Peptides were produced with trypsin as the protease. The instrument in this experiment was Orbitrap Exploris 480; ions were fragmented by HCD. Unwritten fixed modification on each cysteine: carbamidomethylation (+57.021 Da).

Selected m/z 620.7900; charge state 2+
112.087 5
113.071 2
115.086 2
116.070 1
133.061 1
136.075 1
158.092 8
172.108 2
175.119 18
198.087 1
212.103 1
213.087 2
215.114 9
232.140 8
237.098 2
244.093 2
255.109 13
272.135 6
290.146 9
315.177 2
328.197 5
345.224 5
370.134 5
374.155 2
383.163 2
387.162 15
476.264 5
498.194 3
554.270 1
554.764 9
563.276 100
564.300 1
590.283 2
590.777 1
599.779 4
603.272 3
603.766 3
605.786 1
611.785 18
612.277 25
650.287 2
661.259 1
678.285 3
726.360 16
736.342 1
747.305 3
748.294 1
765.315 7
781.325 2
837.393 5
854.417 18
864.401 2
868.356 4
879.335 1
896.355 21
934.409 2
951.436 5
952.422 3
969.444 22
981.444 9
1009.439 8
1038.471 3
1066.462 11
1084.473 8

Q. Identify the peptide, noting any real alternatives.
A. DRDQYSMIGR (confidence 99%)

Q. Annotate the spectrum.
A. 175.119 is y1+, 232.140 is y2+, 345.224 is y3+, 476.264 is y4+, 726.360 is y6+, 854.417 is y7+, 969.444 is y8+, 563.276 is y9++, 272.135 is b2+, 387.162 is b3+, 678.285 is b5+, 765.315 is b6+, 383.163 is b6++, 896.355 is b7+, 1009.439 is b8+, 1066.462 is b9+, 158.092 is y1-NH3+, 215.114 is y2-NH3+, 328.197 is y3-NH3+, 837.393 is y7-NH3+, 951.436 is y8-H2O+, 952.422 is y8-NH3+, 554.270 is y9-H2O++, 554.764 is y9-NH3++, 255.109 is b2-NH3+, 370.134 is b3-NH3+, 498.194 is b4-NH3+, 661.259 is b5-NH3+, 747.305 is b6-H2O+, 748.294 is b6-NH3+, 374.155 is b6-H2O++, 879.335 is b7-NH3+, 650.287 is a5+, 868.356 is a7+, 981.444 is a8+, 1038.471 is a9+, 611.785 is prec-H2O++, 612.277 is prec-NH3++, 244.093 is int. DQ, 112.087 is R-NH3 immonium, 136.075 is Y immonium

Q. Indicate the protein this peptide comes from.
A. Oleosin Bn-III (P29110, Brassica napus), residues 20 to 29 (not unique: other genes encoding it, 3).

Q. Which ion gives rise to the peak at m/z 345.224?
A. The signal at m/z 345.224 is annotated y3+: the last 3 residues (IGR), charge 1+.

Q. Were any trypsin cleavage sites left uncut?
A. 1, located after R2.

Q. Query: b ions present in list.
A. b2, b3, b5, b6, b7, b8 and b9.